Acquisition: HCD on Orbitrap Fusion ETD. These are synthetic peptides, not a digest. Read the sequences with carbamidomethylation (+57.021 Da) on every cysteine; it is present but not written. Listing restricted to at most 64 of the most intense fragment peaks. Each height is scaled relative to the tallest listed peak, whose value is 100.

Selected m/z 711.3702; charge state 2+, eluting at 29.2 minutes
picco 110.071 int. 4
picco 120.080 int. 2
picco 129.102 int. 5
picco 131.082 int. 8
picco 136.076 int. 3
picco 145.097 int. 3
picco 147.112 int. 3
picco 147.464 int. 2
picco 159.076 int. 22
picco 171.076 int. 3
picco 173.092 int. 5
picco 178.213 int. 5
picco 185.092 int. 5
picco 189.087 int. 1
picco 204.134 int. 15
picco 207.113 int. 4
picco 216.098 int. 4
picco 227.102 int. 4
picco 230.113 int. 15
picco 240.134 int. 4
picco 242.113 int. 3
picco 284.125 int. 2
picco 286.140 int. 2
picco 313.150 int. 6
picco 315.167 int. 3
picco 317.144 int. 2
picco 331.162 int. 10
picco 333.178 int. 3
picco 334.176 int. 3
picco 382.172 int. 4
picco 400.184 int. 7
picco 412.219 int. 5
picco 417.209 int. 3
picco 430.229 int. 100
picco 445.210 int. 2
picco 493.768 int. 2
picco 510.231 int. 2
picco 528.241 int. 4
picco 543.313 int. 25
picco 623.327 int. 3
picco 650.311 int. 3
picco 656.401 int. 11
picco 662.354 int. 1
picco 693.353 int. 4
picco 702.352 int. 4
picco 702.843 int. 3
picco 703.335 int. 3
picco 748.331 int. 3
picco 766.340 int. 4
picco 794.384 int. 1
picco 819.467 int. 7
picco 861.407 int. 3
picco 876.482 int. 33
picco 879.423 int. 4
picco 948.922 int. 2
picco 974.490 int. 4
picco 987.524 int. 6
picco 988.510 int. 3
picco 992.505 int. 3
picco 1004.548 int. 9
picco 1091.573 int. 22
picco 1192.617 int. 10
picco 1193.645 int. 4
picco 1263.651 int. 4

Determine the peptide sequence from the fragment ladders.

With a charge of 2+, the precursor at m/z 711.3702 amounts to 1420.726 Da as a neutral molecule.

y ladder, read from the C-terminal end, beginning with water plus a proton (19.018):
y1 147.112: +128.094 = K
y2 204.134: +57.022 = G
y3 333.178: +129.044 = E
y4 430.229: +97.051 = P
y5 543.313: +113.084 = L/I
y6 656.401: +113.088 = L/I
y7 819.467: +163.066 = Y
y8 876.482: +57.015 = G
y9 1004.548: +128.066 = Q
y10 1091.573: +87.025 = S
y11 1192.617: +101.044 = T
y12 1263.651: +71.034 = A
Beyond the last y ion, up to the whole peptide (MH+): 158.08 = possibly A + S, or G + T (order not shown)

b series, reading in from the N-terminus, initial value a proton (1.007):
b2 159.076: +158.069 = possibly A + S, or G + T (order not shown)
b3 230.113: +71.037 = A
b4 331.162: +101.049 = T
b ion 766.340: +435.178 = a gap that this step does not resolve
b ion 879.423: +113.083 = L/I
b ion 992.505: +113.082 = L/I

These steps get as far as <gap 158.069>ATSQGYLLPEGK, leaving the gaps open. L = Leu or Ile.

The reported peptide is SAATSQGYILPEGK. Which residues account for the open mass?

Gap 158.069 -> SA (158.069)
The peptide's calculated mass is 1420.720 Da.

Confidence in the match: high
Fragment annotation: 129.102 = y1-H2O, 131.082 = a2, 136.076 = immonium Y, 145.097 = internal AT-CO, 147.112 = y1, 159.076 = b2, 171.076 = internal TS-H2O, 173.092 = internal AT, 189.087 = internal TS, 204.134 = y2, 216.098 = internal SQ, 227.102 = internal PE, 230.113 = b3, 284.125 = internal PEG, 313.150 = b4-H2O, 315.167 = y3-H2O, 317.144 = internal TSQ, 331.162 = b4, 333.178 = y3, 334.176 = internal GYI, 400.184 = b5-H2O, 412.219 = y4-H2O, 430.229 = y4, 493.768 = y9-H2O^2+, 528.241 = b6-H2O, 543.313 = y5, 623.327 = y12-H2O^2+, 656.401 = y6, 748.331 = b8-H2O, 766.340 = b8, 819.467 = y7, 861.407 = b9-H2O, 876.482 = y8, 879.423 = b9, 974.490 = b10-H2O, 987.524 = y9-NH3, 992.505 = b10, 1004.548 = y9, 1091.573 = y10, 1192.617 = y11, 1263.651 = y12